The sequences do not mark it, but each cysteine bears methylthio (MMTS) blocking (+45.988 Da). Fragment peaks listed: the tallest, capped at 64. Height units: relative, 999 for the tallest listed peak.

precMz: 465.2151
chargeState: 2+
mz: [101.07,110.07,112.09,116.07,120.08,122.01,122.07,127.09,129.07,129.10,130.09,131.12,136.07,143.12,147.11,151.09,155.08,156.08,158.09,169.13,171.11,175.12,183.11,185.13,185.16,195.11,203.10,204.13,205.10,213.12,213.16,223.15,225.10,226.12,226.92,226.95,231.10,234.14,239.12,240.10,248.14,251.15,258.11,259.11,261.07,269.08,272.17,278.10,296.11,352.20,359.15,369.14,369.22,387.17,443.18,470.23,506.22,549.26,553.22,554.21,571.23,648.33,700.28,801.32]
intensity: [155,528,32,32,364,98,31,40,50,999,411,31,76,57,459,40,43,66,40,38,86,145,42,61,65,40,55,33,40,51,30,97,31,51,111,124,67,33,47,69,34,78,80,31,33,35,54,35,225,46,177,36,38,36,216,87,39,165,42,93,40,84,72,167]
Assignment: KTEQFCK (99%)
PTMs: only the fixed ones; Molecular formula: C39H64N10O12S2; Precursor mass error: +1.1 ppm; Protein match: Carnitine O-palmitoyltransferase 2, mitochondrial (CPT2, P23786); Species: Homo sapiens; Measured neutral mass: 928.416 Da; Order taken from the database: none
Peak identities: 147.11: y1 | 296.11: y2 | 443.18: y3 | 571.23: y4 | 700.28: y5 | 801.32: y6 | 129.10: y1-H2O | 130.09: y1-NH3 | 278.10: y2-H2O | 553.22: y4-H2O | 554.21: y4-NH3 | 213.12: b2-NH3 | 470.23: b4-NH3 | 359.15: int. TEQ | 506.22: int. TEQF | 101.07: imm. Q | 120.08: imm. F

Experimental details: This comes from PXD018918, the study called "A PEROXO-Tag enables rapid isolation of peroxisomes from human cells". The sample analysed here came from Homo sapiens. S-Trap digestion with trypsin; pooled whole-cell or IP peptides fractionated by basic reversed-phase HPLC; nano-LC on C18 with Q Exactive HF-X, top-20 data-dependent acquisition for spectral libraries. Digestion was done with trypsin. Acquisition instrument: Q Exactive HF-X.